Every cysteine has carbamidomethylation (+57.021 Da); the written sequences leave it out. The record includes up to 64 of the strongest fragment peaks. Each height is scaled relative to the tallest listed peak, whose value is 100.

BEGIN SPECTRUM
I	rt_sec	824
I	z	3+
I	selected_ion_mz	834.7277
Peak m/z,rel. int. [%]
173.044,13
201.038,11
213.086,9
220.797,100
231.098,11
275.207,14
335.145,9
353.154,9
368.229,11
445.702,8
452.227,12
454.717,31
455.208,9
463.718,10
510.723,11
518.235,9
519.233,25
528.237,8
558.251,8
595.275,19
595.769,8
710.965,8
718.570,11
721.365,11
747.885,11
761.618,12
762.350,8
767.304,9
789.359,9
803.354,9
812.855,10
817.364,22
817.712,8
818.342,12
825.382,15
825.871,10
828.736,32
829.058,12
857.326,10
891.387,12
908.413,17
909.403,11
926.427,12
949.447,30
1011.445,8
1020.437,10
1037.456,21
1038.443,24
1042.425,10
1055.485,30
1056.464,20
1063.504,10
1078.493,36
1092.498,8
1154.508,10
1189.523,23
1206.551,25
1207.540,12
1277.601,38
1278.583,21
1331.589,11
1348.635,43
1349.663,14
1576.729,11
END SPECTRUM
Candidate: QSHVTNSATEVAAQENNSTEEKK (99%)
Modified residues: none
Calculated monoisotopic mass: 2501.1630 Da
Explained intensity: 56%
Backbone bonds with an ion: 12 of 22
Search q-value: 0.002
Protein match: EMP1-trafficking protein (PF3D7_1302000, Q8IEI6)
Species: Plasmodium falciparum
Observed mass: 2501.161 Da
Order taken from the database: Q1-H3, T5-A8, S18-E21
Labelled peaks: internal TE-18 213.086 | internal TE 231.098 | y_2 275.207 | b_3-18 335.145 | b_3 353.154 | b_4 452.227 | b_9-18(2+) 454.717 | b_9-17(2+) 455.208 | b_9(2+) 463.718 | b_10-18(2+) 519.233 | b_10(2+) 528.237 | y_10-17(2+) 595.275 | y_6 721.365 | b_8 825.382 | b_16-17(2+) 825.871 | prec-17(3+) 829.058 | b_17(2+) 891.387 | b_9-18 908.413 | b_9-17 909.403 | b_9 926.427 | y_8 949.447 | b_10-18 1037.456 | b_10-17 1038.443 | b_10 1055.485 | y_9 1078.493 | y_10-17 1189.523 | y_10 1206.551 | y_11 1277.601 | b_13-18 1278.583 | y_12-17 1331.589 | y_12 1348.635 | y_14 1576.729

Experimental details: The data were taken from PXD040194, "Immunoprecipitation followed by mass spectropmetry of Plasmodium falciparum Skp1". The sample was sourced from Plasmodium falciparum 3D7. Digestion enzyme: trypsin. These are HCD spectra acquired on Q Exactive HF.